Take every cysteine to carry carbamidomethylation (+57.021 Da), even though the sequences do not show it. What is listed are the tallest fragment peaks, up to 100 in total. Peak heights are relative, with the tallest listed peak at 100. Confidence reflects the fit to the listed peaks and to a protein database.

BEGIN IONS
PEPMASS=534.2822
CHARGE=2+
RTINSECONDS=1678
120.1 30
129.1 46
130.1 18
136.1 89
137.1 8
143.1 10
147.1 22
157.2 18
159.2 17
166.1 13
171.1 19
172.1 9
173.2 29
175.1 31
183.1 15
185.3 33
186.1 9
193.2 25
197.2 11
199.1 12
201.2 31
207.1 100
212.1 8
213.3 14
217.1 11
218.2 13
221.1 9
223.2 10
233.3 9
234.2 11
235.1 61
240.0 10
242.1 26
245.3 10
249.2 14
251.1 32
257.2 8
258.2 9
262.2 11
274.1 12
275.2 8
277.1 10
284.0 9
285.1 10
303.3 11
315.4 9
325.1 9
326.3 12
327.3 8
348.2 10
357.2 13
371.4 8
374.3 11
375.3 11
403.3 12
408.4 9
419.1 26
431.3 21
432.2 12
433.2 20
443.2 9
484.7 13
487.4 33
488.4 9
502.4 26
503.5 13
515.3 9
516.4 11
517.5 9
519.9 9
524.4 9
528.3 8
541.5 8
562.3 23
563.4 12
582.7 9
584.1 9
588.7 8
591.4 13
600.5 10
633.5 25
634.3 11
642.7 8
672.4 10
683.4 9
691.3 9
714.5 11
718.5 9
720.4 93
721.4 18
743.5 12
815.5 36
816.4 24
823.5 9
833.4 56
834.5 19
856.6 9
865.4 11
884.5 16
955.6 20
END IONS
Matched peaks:
- a2, 207.1
- y7, 720.4
- imm. Y, 136.1
- b2, 235.1
- y8, 833.4
- y1-H2O, 129.1
- y2-H2O, 242.1
- y5, 562.3
- y1, 147.1
- y4, 431.3
- y8 isotope, 834.5
- y7 isotope, 721.4
- y3-NH3, 357.2
- y3, 374.3
- b2-H2O, 217.1
- b3, 348.2
First choice: AYLSAMGNIK
Assignment confidence: 99%
Precursor mass error: +1.6 ppm; Cleavages seen: 6 of 9; Protein match: Chorismate synthase (aroC, P57198); Protein positions: 155-164; Measured neutral mass: 1066.550 Da; Residues whose order the peaks leave open: A1-Y2, S4-A5, N8-I9

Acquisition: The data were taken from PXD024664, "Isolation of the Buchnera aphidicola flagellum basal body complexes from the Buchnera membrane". The sample material stems from Buchnera aphidicola str. APS (Acyrthosiphon pisum). The sample: strain: APS (symbiont of Acyrthosiphon pisum); material: Buchnera cells isolated from pea aphids; host: Acyrthosiphon pisum line LSR1, 4th instar. The enzyme used for digestion was trypsin. Spectra from Orbitrap Fusion. Fragment masses are of low resolution, good to about 0.5 m/z.